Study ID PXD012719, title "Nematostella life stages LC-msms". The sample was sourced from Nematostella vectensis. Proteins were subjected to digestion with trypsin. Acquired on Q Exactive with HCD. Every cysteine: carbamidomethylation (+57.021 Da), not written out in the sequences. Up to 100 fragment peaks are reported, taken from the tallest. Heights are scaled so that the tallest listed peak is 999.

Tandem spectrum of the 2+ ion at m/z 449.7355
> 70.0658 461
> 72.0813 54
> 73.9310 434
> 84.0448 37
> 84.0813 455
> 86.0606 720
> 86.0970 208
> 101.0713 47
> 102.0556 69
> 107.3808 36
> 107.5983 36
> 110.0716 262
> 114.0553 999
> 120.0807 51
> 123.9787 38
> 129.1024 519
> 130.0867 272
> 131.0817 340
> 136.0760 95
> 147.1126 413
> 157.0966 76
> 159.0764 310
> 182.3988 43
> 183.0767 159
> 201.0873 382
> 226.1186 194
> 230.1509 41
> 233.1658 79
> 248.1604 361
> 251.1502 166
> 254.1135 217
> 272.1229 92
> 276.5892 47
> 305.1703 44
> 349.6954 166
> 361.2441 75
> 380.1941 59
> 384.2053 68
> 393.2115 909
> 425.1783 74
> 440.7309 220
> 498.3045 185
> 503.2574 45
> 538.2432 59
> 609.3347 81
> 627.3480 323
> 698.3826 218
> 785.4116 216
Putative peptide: (ac)-ASAEHLTK 99%
Mods: acetylation on the N-terminus
Theoretical neutral mass: 897.4556 Da
Intensity explained: 83%
Cleavages seen: 7 of 7
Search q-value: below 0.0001
Protein's organism: Nematostella vectensis
Neutral mass: 897.456 Da
Peak labels:
m/z 114.0553: b1
m/z 393.2115: y7(2+)
m/z 86.0606: a1
m/z 129.1024: y1-H2O
m/z 84.0813: imm(K-NH3)
m/z 147.1126: y1
m/z 201.0873: b2
m/z 248.1604: y2
m/z 131.0817: int SA-CO
m/z 627.3480: y5
m/z 159.0764: int SA
m/z 130.0867: y1-NH3
m/z 110.0716: imm(H)
m/z 440.7309: parent-H2O(2+)
m/z 698.3826: y6
m/z 254.1135: b3-H2O
m/z 785.4116: y7
m/z 86.0970: imm(L/I)
m/z 498.3045: y4
m/z 251.1502: int HL
m/z 349.6954: y6(2+)
m/z 183.0767: b2-H2O
m/z 272.1229: b3
m/z 609.3347: y5-H2O
m/z 361.2441: y3
m/z 425.1783: int SAEH
m/z 102.0556: imm(E)
m/z 384.2053: y7-H2O(2+)
m/z 380.1941: int EHL
m/z 305.1703: y5-H2O(2+)
m/z 230.1509: y2-H2O
m/z 84.0448: imm(E-H2O)